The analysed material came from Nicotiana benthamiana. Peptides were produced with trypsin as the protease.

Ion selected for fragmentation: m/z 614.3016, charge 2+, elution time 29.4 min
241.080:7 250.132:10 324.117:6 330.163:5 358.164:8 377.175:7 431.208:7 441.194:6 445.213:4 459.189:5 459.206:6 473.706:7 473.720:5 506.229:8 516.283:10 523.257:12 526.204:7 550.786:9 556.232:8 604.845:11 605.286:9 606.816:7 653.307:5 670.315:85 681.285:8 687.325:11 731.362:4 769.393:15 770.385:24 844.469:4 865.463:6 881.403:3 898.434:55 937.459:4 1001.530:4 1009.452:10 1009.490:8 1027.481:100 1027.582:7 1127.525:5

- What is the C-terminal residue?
  Lysine, i.e. K.

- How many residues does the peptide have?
  A total of 10 residues.

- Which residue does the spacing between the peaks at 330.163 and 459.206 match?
  Delta = 129.043; match: glutamate (E) (residue mass 129.043).

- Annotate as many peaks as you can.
  y4 at 523.257; y5 at 670.315; y6 at 769.393; y7 at 898.434; y8 at 1027.481; b3 at 330.163; b4 at 459.206; y4-NH3 at 506.229; y7-NH3 at 881.403; y8-H2O at 1009.452; b4-H2O at 441.194; b6-H2O at 687.325; prec-H2O 2+ at 605.286; int(VEE) at 358.164

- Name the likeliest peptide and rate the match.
  TVEEVFNDFK
Chance of being right: 0.99